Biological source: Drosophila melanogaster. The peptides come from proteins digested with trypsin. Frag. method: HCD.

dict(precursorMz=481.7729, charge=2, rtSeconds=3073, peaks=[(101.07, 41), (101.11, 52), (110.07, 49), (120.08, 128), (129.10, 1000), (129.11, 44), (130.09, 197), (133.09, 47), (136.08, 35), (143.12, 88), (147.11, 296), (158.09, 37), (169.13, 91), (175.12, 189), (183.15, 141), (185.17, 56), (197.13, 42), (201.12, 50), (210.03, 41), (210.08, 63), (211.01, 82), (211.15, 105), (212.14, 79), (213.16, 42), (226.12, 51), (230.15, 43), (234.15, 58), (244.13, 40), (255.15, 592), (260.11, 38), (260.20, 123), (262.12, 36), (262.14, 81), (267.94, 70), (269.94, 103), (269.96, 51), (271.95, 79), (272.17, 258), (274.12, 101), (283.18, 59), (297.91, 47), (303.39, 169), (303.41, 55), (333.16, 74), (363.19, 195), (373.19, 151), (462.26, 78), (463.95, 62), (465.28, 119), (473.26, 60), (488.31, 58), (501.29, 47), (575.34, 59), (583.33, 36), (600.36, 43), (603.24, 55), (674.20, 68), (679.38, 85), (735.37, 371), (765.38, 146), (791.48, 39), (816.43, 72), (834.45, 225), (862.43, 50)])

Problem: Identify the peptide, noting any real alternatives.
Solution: KVC(+57.02)LVTDK (very high)

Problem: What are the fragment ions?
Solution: 101.11: a1, 129.10: y1-H2O, 130.09: y1-NH3, 147.11: y1, 211.15: b2-NH3, 244.13: y2-H2O, 262.14: y2, 363.19: y3, 373.19: internal VC(+57.02)L, 462.26: y4, 473.26: parent-NH3 2+, 501.29: b4, 575.34: y5, 583.33: b5-NH3, 600.36: b5, 735.37: y6, 816.43: b7, 834.45: y7

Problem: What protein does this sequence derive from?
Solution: Probable hydroxyacid-oxoacid transhydrogenase, mitochondrial (T3dh, Q9W265), residues 72 to 79; number of other genes with the same peptide: 1.

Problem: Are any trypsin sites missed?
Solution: 1 (after K1).

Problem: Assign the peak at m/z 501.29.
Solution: m/z 501.29 is labelled b4, which refers to the first 4 residues (KVCL), charge 1+.